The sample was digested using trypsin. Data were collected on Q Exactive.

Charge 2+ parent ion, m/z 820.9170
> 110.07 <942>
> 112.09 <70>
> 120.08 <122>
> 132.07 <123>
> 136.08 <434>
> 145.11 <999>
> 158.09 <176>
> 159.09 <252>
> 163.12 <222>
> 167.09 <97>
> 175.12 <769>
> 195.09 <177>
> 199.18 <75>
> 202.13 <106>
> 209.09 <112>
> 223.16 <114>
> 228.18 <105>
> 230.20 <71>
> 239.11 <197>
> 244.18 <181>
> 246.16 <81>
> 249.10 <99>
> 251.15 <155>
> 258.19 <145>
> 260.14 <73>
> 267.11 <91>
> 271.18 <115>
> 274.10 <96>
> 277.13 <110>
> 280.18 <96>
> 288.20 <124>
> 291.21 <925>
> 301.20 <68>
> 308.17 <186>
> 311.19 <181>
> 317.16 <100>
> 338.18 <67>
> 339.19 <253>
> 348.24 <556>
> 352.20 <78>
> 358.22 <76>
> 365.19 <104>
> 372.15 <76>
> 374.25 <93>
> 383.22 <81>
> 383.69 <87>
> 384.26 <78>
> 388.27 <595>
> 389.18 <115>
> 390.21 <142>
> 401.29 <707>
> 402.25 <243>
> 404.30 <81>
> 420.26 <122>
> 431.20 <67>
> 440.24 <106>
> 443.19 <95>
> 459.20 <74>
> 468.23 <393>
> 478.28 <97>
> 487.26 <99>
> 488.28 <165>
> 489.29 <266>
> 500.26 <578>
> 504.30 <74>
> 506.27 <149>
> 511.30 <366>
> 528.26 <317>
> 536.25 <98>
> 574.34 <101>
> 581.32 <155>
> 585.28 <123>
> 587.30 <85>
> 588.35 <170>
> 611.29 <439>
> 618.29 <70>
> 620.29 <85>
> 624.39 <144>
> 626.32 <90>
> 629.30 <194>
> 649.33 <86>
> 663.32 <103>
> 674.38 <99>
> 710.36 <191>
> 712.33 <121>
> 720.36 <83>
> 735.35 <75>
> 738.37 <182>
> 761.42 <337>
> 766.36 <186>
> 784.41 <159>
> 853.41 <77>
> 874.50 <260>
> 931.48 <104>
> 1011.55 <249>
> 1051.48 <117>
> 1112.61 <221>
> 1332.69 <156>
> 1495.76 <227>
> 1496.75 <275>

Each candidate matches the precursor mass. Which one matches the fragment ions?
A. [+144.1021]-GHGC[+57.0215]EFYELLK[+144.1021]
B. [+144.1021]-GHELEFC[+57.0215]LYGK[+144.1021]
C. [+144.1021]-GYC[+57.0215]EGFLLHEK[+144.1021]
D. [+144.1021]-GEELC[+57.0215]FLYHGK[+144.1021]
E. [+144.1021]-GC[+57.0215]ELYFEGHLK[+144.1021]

Option B. Matches among the b and y ions: 5 for A, 12 for B, 6 for C, 4 for D and 5 for E.

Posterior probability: 0.99
Marked peaks:
* 110.07 = immonium H
* 120.08 = immonium F
* 136.08 = immonium Y
* 145.11 = tag ion
* 202.13 = b(1)
* 291.21 = y(1)
* 311.19 = a(2)
* 339.19 = b(2)
* 348.24 = y(2)
* 440.24 = a(3)
* 468.23 = b(3)
* 511.30 = y(3)
* 581.32 = b(4)
* 624.39 = y(4)
* 710.36 = b(5)
* 720.36 = y(10)²⁺
* 784.41 = y(5)
* 931.48 = y(6)